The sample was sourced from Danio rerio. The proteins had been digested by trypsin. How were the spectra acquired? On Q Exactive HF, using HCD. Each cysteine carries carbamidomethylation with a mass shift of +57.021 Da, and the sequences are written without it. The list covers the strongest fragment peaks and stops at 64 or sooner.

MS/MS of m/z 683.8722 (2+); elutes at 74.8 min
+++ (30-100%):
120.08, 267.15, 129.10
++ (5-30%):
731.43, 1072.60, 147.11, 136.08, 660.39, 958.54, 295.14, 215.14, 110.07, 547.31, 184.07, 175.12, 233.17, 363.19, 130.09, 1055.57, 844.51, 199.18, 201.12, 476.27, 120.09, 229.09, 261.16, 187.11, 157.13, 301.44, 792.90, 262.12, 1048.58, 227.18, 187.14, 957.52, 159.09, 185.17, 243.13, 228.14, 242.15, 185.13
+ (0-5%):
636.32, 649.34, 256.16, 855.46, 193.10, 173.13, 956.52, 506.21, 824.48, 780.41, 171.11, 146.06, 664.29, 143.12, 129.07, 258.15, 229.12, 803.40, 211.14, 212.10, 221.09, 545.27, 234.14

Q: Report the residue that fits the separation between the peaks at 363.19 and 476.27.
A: The spacing comes out at 113.08. That corresponds to leucine or isoleucine (L/I), residue mass 113.08.

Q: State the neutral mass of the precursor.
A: 1365.730 Da, the result of (m/z minus 1.00728) times 2.

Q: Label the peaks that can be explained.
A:
- 120.08: imm F
- 267.15: a2
- 129.10: y1-H2O
- 731.43: y7
- 1072.60: y10
- 147.11: y1
- 660.39: y6
- 295.14: b2
- 547.31: y5
- 363.19: y3
- 130.09: y1-NH3
- 1055.57: y10-NH3
- 844.51: y8
- 201.12: internal LS
- 476.27: y4
- 229.09: internal NN
- 157.13: internal LA-CO
- 262.12: internal FN
- 228.14: internal NL
- 185.13: internal LA
- 636.32: b5
- 256.16: internal ALA
- 173.13: internal LS-CO
- 506.21: b4-NH3
- 258.15: y2-H2O
- 803.40: b7-NH3

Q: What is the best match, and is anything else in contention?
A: {"FFNNLALALSEK": "99%"}

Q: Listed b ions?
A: b2 and b5.

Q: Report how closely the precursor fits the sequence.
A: Calc. m/z 683.8719, error +0.4 ppm.

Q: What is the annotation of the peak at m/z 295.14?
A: m/z 295.14 is labelled b2, which refers to the first 2 residues (FF), charge 1+.

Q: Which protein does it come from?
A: Hemoglobin subunit alpha (hbaa1, Q90487), residues 130 to 141 (shared; other genes: 1).